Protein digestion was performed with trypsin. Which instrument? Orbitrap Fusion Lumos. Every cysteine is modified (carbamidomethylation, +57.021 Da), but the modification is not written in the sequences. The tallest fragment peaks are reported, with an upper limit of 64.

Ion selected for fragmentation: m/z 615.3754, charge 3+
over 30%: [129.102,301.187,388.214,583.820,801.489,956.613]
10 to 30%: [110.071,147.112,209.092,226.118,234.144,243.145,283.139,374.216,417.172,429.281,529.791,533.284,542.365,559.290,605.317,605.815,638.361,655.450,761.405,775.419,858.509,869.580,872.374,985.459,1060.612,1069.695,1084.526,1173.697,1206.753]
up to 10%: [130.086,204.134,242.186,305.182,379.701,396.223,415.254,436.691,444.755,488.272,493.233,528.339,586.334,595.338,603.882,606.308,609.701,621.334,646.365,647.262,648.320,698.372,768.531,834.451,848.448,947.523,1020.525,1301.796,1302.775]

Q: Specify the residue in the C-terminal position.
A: Lysine [K].

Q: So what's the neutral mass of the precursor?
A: Taking the proton mass 1.00728 off the m/z and then multiplying by 3 gives 1843.104 Da.

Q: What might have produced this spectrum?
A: {"KNPANIHISTLLLKPGK": 0.99}

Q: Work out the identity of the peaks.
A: 147.112: y1 +K | 204.134: y2 +G | 301.187: y3 +P | 429.281: y4 +K | 542.365: y5 +L | 655.450: y6 +L | 768.531: y7 +L | 869.580: y8 +T | 956.613: y9 +S | 1069.695: y10 +I | 1206.753: y11 +H | 603.882: y11²⁺ | 801.489: y15²⁺ | 858.509: y16²⁺ +N | 243.145: b2 +KN | 638.361: b6 | 775.419: b7 +H | 388.214: b7²⁺ | 444.755: b8²⁺ +I | 488.272: b9²⁺ +S | 595.338: b11²⁺ +TL | 129.102: y1-H2O | 130.086: y1-NH3 | 226.118: b2-NH3 | 621.334: b6-NH3 | 379.701: b7-NH3²⁺ | 529.791: b10-H2O²⁺ | 586.334: b11-H2O²⁺ | 609.701: precursor-NH3³⁺ | 242.186: internal LK | 283.139: internal NPA | 396.223: internal PANI | 415.254: internal ISTL | 533.284: internal PANIH | 646.365: internal PANIHI | 110.071: immonium H

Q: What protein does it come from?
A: Hypoxanthine phosphoribosyltransferase (hpt, A0A0S3UIY6), residues 121 to 137 (not unique: other genes encoding it, 1).

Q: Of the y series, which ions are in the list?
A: y1, y2, y3, y4, y5, y6, y7, y8, y9, y10, y11, y15 and y16.

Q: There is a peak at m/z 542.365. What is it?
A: The signal at m/z 542.365 is annotated y5: the last 5 residues (LKPGK), charge 1+.